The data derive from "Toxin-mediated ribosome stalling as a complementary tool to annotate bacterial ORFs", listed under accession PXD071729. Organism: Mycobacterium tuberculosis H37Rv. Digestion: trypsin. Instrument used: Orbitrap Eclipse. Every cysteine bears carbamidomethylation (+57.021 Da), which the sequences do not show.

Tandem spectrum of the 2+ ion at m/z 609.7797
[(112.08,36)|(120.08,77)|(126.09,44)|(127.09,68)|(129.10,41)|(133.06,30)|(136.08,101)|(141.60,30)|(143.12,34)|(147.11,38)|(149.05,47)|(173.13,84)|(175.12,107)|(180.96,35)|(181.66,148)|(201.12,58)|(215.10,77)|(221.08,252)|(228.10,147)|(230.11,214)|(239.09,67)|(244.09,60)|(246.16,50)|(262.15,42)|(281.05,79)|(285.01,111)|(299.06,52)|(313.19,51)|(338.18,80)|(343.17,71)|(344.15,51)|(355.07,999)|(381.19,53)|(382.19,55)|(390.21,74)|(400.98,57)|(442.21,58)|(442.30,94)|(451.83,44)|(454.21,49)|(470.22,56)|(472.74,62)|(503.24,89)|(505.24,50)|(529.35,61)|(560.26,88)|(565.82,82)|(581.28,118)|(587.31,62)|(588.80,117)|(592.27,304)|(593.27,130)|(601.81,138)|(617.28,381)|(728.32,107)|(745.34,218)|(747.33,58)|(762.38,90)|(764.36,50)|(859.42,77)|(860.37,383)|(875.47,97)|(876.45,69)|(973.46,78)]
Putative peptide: ASSLDQGGPCAR
Conf.: 99%
Close rivals: none in contention
Elemental formula: C47H79N17O19S | Precursor mass error: -0.9 ppm | Source protein: Glutamyl-tRNA(Gln) amidotransferase subunit A (gatA, P9WQA1) | Location: 209-220 | Species: Mycobacterium tuberculosis | Precursor neutral mass: 1217.545 Da | Specificity: one end was not made by the enzyme | Order taken from the database: A1-S3, P9-C10
Peak identities: y8 860.37; y6 617.28; y7 745.34; b3-H2O 228.10; y1 175.12; y7-NH3 728.32; y4 503.24; y5 560.26; y9 973.46; y2 246.16